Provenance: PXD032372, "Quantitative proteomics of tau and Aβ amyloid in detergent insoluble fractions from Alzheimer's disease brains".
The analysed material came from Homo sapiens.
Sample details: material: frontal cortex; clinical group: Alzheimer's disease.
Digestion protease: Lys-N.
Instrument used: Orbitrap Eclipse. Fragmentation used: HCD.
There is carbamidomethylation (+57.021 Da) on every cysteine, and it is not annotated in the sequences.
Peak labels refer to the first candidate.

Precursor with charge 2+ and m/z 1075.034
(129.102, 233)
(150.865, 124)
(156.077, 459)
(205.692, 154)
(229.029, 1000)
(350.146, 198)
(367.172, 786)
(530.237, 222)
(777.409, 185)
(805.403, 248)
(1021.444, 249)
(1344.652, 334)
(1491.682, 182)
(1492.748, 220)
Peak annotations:
  367.172 y3
  156.077 y1
  1344.652 y11
  1021.444 y8
  805.403 b7
  530.237 y4
  350.146 y3-NH3
  777.409 a7
Peptide call: KLGTEEFPLIDQTFYPNH
Chance of being right: 0.90
Calculated monoisotopic mass: 2148.0528 Da | Share of listed intensity explained: 58% | Backbone bonds with an ion: 5 of 17 | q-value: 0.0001 | Source protein: Synapsin-1 (SYN1, P17600) | Protein positions: 238-255 | Protein's organism: Homo sapiens